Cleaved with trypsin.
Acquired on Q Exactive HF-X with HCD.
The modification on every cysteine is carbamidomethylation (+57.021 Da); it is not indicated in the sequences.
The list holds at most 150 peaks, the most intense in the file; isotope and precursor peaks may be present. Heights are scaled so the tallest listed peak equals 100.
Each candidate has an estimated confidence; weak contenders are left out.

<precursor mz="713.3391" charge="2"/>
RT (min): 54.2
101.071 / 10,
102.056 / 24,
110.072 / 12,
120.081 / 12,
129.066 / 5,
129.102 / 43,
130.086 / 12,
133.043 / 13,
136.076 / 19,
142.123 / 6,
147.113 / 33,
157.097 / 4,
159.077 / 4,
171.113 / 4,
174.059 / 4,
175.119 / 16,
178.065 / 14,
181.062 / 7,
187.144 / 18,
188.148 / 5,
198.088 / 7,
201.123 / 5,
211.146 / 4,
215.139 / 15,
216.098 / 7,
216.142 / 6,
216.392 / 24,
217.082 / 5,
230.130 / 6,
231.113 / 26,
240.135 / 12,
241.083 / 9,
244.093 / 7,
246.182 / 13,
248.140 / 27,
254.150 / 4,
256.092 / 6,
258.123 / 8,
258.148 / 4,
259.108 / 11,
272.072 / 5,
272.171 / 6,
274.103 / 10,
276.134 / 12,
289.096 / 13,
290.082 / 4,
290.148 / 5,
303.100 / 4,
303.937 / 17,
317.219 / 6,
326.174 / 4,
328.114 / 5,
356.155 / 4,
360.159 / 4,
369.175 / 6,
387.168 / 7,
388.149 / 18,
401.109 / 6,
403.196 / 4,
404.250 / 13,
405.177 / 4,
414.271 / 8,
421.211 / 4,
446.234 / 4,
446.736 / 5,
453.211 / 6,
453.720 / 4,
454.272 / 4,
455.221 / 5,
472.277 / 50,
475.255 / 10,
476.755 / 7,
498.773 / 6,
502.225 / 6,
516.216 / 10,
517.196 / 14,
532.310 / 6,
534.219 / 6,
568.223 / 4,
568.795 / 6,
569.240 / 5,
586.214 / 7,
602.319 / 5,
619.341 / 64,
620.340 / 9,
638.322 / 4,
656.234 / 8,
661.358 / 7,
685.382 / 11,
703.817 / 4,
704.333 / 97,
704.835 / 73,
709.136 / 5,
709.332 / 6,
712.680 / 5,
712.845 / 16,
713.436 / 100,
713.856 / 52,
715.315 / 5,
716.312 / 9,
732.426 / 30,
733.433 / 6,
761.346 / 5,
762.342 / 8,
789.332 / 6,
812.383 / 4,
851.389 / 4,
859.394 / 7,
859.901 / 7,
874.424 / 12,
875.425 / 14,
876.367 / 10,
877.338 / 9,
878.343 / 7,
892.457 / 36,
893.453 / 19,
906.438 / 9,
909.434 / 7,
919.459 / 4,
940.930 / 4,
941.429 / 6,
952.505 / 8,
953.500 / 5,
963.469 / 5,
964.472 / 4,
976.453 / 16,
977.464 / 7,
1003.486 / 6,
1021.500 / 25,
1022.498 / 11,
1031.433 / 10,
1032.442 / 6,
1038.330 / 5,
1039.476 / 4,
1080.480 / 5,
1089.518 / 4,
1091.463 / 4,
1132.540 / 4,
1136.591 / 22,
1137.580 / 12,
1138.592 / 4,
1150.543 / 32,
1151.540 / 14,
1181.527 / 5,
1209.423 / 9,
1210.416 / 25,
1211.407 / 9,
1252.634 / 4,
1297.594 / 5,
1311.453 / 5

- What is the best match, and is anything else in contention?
  QFEECISQSAVK
Certainty: very strong
Also possible: none close

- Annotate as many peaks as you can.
  147.113 → y1
246.182 → y2
317.219 → y3
404.250 → y4
532.310 → y5
619.341 → y6
732.426 → y7
892.457 → y8
446.736 → y8²⁺
1021.500 → y9
1150.543 → y10
276.134 → b2
405.177 → b3
534.219 → b4
129.102 → y1-H2O
130.086 → y1-NH3
602.319 → y6-NH3
875.425 → y8-NH3
1003.486 → y9-H2O
1132.540 → y10-H2O
258.123 → b2-H2O
259.108 → b2-NH3
387.168 → b3-H2O
388.149 → b3-NH3
517.196 → b4-NH3
789.332 → b6-H2O
877.338 → b7-NH3
101.071 → a1
248.140 → a2
704.333 → prec-H2O²⁺
159.077 → internal-SA
171.113 → internal-AV
198.088 → internal-SQ-H2O
201.123 → internal-IS
216.098 → internal-SQ
272.072 → internal-EC-H2O
290.082 → internal-EC
102.056 → imm E
120.081 → imm F
133.043 → imm C(cam)
620.340 → y6 13C
704.835 → prec-H2O²⁺ 13C
733.433 → y7 13C
878.343 → b7-NH3 13C
893.453 → y8 13C
1022.498 → y9 13C
1151.540 → y10 13C

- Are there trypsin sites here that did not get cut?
  No, none.

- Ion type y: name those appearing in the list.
  y1, y2, y3, y4, y5, y6, y7, y8, y9 and y10.